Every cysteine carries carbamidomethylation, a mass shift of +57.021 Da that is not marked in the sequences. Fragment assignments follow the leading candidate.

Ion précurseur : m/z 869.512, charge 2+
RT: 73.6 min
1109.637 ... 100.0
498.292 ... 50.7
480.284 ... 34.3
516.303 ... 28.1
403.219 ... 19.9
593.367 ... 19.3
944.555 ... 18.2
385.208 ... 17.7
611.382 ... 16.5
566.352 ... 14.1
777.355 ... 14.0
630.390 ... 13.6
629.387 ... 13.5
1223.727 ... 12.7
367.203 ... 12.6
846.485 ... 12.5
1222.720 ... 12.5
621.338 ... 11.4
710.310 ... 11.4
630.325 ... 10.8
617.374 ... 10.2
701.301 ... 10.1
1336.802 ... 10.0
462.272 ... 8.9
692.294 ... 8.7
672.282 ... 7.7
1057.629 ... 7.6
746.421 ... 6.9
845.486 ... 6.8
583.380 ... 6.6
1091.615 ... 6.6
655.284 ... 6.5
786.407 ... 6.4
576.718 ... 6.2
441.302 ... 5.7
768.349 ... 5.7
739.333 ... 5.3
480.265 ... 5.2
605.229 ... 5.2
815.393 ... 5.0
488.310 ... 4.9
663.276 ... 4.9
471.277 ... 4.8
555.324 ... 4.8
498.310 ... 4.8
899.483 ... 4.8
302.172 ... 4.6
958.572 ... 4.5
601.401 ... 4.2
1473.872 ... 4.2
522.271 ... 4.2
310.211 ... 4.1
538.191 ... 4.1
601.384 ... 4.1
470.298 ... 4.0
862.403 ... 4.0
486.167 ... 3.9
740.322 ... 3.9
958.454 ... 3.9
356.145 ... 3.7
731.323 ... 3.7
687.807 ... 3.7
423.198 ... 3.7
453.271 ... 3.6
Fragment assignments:
internal PLLE: 453.271
y5: 516.303
b11++: 555.324
y6: 629.387
b11: 1109.637
b12: 1222.720
b12 13C: 1223.727
Plausible peptides:
1. VSGLRGPLLESLGGRAR	toss-up

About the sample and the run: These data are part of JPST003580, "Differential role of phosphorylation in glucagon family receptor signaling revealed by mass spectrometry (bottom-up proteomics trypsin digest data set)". The sample under study is from Homo sapiens. The sample: strain: FreeStyle 293-F; material: cells; treatment: glucagon (1-29); dose: 1 µM; time: 10 min. The proteins were cleaved with trypsin.